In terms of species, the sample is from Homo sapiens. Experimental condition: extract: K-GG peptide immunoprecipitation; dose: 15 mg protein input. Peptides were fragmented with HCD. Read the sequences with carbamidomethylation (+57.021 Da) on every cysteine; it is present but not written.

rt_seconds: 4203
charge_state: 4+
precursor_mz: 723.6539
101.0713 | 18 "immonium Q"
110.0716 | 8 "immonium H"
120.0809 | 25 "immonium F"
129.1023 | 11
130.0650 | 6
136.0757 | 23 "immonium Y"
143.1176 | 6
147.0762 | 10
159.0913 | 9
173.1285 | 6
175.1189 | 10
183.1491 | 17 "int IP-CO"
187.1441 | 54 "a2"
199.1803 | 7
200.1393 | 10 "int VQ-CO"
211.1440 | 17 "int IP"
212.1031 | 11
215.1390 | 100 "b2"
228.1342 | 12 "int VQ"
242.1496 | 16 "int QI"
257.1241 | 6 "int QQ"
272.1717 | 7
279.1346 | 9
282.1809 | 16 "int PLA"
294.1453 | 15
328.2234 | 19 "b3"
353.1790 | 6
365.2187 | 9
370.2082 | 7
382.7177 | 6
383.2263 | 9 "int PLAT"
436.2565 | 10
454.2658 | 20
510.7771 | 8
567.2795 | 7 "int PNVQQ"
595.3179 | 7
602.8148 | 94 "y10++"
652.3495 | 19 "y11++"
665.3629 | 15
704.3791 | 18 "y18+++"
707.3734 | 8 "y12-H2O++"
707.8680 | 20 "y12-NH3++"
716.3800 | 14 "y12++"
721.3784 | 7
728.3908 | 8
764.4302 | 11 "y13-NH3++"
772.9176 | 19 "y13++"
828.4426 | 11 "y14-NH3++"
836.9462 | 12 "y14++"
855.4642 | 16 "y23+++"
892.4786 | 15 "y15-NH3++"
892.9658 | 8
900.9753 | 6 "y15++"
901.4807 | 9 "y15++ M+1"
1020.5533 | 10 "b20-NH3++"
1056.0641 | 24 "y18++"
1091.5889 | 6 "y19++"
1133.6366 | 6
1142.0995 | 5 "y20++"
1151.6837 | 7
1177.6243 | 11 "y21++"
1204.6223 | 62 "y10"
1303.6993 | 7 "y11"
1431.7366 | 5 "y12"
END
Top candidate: TIIPLATAPNVQQIQVPGSKFHYVR(+0.98)L, probability 0.60; or TIIPLATAPNVQQIQ(+0.98)VPGSKFHYVRL, probability 0.30
The peaks do not settle the modification site.
Protein match: Protein lin-54 homolog (LIN54, Q6MZP7)
Position in protein: 338-363
Protein's organism: Homo sapiens